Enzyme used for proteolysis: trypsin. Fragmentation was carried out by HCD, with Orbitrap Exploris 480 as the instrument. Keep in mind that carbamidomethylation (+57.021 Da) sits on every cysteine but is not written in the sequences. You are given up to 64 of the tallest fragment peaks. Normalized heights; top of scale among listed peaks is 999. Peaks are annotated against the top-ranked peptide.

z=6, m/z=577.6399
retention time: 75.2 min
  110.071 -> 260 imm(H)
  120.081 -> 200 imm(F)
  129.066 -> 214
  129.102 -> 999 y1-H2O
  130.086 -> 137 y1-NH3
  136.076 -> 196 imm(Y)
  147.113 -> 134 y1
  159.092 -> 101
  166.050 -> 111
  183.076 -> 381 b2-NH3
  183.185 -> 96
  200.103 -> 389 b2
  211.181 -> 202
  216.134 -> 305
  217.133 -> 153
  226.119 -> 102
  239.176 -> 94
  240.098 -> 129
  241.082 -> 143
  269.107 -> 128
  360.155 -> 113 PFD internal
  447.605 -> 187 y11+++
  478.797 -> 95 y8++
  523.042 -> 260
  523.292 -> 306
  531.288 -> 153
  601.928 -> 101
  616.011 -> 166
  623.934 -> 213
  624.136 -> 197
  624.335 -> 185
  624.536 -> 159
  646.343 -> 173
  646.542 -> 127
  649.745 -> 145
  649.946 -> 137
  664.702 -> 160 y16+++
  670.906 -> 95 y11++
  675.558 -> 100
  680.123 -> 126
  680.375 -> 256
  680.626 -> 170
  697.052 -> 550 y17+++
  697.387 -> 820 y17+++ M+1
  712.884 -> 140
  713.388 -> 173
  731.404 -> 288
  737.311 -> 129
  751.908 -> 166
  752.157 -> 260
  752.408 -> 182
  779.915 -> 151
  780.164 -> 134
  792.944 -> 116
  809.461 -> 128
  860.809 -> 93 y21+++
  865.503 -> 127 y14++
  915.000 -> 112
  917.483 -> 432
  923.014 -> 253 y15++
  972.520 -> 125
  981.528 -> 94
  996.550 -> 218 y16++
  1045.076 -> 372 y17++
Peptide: AQEQGVMHYISKPFDLFELRDVVRDLLNK
Certainty: 0.90
Not ruled out: n/a
PTMs: none; Explained intensity: 44%; Cleavages seen: 9 of 28; Residues whose order the peaks leave open: A1-Q2, E3-H8, Y9-K12, L16-E18, L19-D21, V22-N28